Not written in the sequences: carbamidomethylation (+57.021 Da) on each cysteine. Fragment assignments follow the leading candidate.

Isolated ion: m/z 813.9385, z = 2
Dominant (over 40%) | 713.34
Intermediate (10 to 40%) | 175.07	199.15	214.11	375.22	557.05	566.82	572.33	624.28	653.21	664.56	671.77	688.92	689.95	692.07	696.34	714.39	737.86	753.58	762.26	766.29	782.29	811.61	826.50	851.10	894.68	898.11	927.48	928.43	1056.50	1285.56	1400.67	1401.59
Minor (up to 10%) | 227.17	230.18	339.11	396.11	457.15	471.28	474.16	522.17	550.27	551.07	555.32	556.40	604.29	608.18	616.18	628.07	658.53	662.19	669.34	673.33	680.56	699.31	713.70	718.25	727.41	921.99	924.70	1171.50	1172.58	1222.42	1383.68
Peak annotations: y1 175.07, a2 199.15, b2 227.17, y3 375.22, y4-NH3 471.28, y5 616.18, y6-NH3 696.34, y6 713.34, y7 826.50, y8 927.48, y8 13C 928.43, y9 1056.50, y10 1171.50, y11 1285.56, y12 1400.67
Peptide: IIDNDETIPQISIR, 50%; else IIDNDETLPQISIR, 50%
Measured neutral mass: 1625.862 Da

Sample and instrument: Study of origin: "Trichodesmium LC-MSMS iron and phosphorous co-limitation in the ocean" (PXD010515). The sample was obtained from Trichodesmium erythraeum IMS101. Sample conditions: strain: IMS101. Digest: trypsin. Data acquired on Orbitrap Fusion. Fragment tolerance: 0.5 m/z.